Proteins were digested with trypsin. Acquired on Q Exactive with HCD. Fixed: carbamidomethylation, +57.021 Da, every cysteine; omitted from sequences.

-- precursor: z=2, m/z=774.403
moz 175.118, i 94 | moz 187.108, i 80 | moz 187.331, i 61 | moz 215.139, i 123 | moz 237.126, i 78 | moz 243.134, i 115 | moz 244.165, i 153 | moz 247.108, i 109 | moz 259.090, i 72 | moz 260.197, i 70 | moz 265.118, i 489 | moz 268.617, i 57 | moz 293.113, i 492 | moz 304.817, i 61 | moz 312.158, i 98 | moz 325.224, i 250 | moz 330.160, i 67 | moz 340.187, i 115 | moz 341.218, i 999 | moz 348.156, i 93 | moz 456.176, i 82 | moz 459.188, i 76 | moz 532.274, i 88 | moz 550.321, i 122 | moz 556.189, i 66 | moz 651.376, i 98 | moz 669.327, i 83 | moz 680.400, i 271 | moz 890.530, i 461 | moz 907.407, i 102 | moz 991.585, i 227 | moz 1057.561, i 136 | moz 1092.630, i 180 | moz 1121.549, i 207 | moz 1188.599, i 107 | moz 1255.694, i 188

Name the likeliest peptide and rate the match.
YEYTTPLPEIPPK - 0.99

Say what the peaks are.
244.165	y2
341.218	y3
680.400	y6
890.530	y8
991.585	y9
1092.630	y10
1255.694	y11
293.113	b2
456.176	b3
265.118	a2
215.139	int EI-CO
243.134	int EI
340.187	int LPE
550.321	int PLPEI